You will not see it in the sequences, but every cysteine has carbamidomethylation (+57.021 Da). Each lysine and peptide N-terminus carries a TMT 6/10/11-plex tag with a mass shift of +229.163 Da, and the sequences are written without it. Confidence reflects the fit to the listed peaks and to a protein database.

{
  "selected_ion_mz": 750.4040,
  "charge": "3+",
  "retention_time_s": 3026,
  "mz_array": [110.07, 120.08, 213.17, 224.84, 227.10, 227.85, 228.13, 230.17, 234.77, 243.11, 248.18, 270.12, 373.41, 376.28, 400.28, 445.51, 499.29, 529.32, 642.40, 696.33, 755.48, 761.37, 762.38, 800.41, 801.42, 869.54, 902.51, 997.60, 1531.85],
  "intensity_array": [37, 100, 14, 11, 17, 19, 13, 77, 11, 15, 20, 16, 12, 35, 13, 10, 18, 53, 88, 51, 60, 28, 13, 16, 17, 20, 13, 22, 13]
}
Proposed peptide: GIEILNQVQESLPELSNH, high
Calculated mass: 2248.1902 Da
Intensity explained: 58%
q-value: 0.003
Protein match: Inter-alpha-trypsin inhibitor heavy chain H1 (ITIH1, P19827)
Protein's organism: Homo sapiens
Residues the ladder does not order: G1-I2, V8-L12, P13-S16, N17-H18
Marked peaks: Imm-H at 110.07, internal-PE at 227.10, internal-LN at 228.13, intact tag at 230.17, internal-NQ at 243.11, y2 at 270.12, b2 at 400.28, b3 at 529.32, b4 at 642.40, y6 at 696.33, b5 at 755.48, b6 at 869.54, b7 at 997.60

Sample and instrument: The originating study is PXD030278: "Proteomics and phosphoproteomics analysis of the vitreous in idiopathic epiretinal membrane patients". The analysed material came from Homo sapiens. Experimental condition: material: vitreous humor. Enzymatic digestion was performed using trypsin. Spectra from Orbitrap Exploris 480, fragmentation method HCD.